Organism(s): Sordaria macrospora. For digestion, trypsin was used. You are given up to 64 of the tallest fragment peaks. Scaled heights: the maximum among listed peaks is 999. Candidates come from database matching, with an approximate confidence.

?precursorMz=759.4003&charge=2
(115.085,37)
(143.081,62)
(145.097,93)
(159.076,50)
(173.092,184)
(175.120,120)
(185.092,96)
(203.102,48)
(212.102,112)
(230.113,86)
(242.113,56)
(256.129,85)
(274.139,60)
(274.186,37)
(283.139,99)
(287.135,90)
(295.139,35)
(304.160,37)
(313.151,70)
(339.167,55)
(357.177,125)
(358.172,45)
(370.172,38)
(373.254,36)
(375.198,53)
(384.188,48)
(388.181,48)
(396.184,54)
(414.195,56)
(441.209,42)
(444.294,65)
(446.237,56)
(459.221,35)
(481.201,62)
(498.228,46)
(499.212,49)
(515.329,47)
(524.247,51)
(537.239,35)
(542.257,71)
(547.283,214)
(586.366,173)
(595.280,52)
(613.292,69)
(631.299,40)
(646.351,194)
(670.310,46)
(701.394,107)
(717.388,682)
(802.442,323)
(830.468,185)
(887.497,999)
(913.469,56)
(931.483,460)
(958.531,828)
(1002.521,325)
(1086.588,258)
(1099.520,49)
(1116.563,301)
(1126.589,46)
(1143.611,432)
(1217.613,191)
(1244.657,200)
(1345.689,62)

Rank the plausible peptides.
TATTGQAGIAVTAAER
Assignment confidence: very high
Other possibilities: nothing close

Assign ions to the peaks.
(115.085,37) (n/a)
(143.081,62) (n/a)
(145.097,93) (a2+)
(159.076,50) (int. TG)
(173.092,184) (b2+)
(175.120,120) (y1+)
(185.092,96) (int. TT-H2O)
(203.102,48) (int. TT)
(212.102,112) (n/a)
(230.113,86) (n/a)
(242.113,56) (n/a)
(256.129,85) (b3-H2O+)
(274.139,60) (b3+)
(274.186,37) (n/a)
(283.139,99) (n/a)
(287.135,90) (y2-NH3+)
(295.139,35) (n/a)
(304.160,37) (y2+)
(313.151,70) (n/a)
(339.167,55) (n/a)
(357.177,125) (b4-H2O+)
(358.172,45) (y3-NH3+)
(370.172,38) (n/a)
(373.254,36) (n/a)
(375.198,53) (y3+)
(384.188,48) (n/a)
(388.181,48) (int. TTGQ)
(396.184,54) (n/a)
(414.195,56) (b5-H2O+)
(441.209,42) (n/a)
(444.294,65) (n/a)
(446.237,56) (y4+)
(459.221,35) (n/a)
(481.201,62) (n/a)
(498.228,46) (n/a)
(499.212,49) (n/a)
(515.329,47) (n/a)
(524.247,51) (n/a)
(537.239,35) (n/a)
(542.257,71) (b6-H2O+)
(547.283,214) (y5+)
(586.366,173) (n/a)
(595.280,52) (n/a)
(613.292,69) (b7-H2O+)
(631.299,40) (b7+)
(646.351,194) (y6+)
(670.310,46) (b8-H2O+)
(701.394,107) (n/a)
(717.388,682) (y7+)
(802.442,323) (n/a)
(830.468,185) (y8+)
(887.497,999) (y9+)
(913.469,56) (n/a)
(931.483,460) (n/a)
(958.531,828) (y10+)
(1002.521,325) (n/a)
(1086.588,258) (y11+)
(1099.520,49) (n/a)
(1116.563,301) (n/a)
(1126.589,46) (n/a)
(1143.611,432) (b13+)
(1217.613,191) (n/a)
(1244.657,200) (y13+)
(1345.689,62) (n/a)
Probably mixed in: AASATNAETDAAAVVR (2+, m/z 759.38): b2+ = 143.081 | b3+ = 230.113 | y2+ = 274.186 | y3+ = 373.254 | y4+ = 444.294 | y5+ = 515.329 | y6+ = 586.366 | y7+ = 701.394 | y8+ = 802.442 | y9+ = 931.483 | y10+ = 1002.521 | y11+ = 1116.563 | y12+ = 1217.613